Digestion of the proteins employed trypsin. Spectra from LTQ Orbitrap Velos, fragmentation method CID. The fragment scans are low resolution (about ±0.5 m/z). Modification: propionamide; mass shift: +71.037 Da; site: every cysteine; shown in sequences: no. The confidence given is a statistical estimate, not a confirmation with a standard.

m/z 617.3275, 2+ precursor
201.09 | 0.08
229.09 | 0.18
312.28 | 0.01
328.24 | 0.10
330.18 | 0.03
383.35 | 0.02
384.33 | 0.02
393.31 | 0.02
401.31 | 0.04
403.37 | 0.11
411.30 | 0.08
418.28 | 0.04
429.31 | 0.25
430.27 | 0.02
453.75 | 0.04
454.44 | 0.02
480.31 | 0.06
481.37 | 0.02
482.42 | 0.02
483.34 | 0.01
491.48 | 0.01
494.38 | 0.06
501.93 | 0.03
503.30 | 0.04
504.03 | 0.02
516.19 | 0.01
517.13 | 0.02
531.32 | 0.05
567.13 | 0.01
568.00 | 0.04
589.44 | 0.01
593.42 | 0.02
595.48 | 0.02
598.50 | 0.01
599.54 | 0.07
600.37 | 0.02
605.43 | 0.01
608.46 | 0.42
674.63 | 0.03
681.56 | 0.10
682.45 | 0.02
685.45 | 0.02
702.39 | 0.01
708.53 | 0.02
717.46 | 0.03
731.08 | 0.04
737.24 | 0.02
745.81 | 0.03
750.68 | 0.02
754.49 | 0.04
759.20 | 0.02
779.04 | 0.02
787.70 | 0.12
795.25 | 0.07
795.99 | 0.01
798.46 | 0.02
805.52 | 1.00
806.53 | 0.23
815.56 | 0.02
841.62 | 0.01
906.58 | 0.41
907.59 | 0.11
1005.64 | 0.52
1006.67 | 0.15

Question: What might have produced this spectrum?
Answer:
  VEVTPDLSFAR (0.99)

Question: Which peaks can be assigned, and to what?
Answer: 393.31 y3, 480.31 y4, 708.53 y6, 805.52 y7, 403.37 y7(2+), 906.58 y8, 453.75 y8(2+), 1005.64 y9, 503.30 y9(2+), 568.00 y10(2+), 229.09 b2, 328.24 b3, 429.31 b4, 754.49 b7, 494.38 y9-H2O(2+), 411.30 b4-H2O, 201.09 a2, 401.31 a4, 608.46 parent-H2O(2+), 430.27 b4 M+1, 481.37 y4 M+1, 806.53 y7 M+1, 907.59 y8 M+1, 1006.67 y9 M+1

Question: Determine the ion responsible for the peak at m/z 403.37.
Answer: The annotation at m/z 403.37 is y7(2+), which stands for the last 7 residues (PDLSFAR), charge 2+.

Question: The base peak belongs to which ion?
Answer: That peak, m/z 805.52, is y7: the last 7 residues (PDLSFAR), charge 1+.

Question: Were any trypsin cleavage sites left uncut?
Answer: None were missed.